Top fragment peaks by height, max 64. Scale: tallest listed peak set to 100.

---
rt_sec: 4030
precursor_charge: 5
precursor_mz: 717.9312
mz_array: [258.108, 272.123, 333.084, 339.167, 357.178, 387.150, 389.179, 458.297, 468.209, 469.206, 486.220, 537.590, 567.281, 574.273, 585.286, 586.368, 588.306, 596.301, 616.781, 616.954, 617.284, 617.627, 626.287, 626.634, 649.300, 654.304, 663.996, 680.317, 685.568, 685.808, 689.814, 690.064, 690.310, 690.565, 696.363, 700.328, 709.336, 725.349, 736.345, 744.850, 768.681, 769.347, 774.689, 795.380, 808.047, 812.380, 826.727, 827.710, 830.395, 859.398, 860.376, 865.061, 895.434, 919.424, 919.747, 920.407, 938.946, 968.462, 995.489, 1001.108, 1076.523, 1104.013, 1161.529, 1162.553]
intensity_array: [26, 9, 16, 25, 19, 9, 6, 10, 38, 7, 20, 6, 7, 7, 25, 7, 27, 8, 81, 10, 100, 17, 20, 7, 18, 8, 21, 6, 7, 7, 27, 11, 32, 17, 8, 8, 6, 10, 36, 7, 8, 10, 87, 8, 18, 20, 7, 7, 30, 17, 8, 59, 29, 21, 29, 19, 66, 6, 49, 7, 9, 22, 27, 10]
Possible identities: {"EVQEVSASYNGVDGC[+57.0215]LSSTLEHQVASHHQSSNK as its M+1 isotope": 0.45, "EVQEVSASYN[+0.9840]GVDGC[+57.0215]LSSTLEHQVASHHQSSNK": 0.40}
Protein's organism: Homo sapiens
Annotated peaks (best match):
m/z 258.108: internal QE
m/z 272.123: internal GVD
m/z 333.084: internal DGC[+57.0215]
m/z 339.167: b3-H2O
m/z 357.178: b3
m/z 468.209: b4-H2O
m/z 486.220: b4
m/z 567.281: b5-H2O
m/z 585.286: b5
m/z 654.304: b6-H2O
m/z 663.996: y18^3
m/z 680.317: y12^2
m/z 700.328: y6
m/z 725.349: b7-H2O
m/z 736.345: y20^3
m/z 744.850: y13^2
m/z 774.689: y21^3
m/z 812.380: b8-H2O
m/z 826.727: y23^3
m/z 830.395: b8
m/z 895.434: y16^2
m/z 938.946: y17^2
m/z 995.489: y18^2
m/z 1076.523: y10-H2O
m/z 1104.013: y20^2
m/z 1161.529: y21^2

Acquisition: Sample from Homo sapiens. Recorded for this sample: strain: U2OS; treatment: hydroxyurea; time: 2 h; extract: His10-SUMO-2 conjugate purification (denaturing). Peptides were produced with trypsin as the protease. Peptide fragmentation: HCD.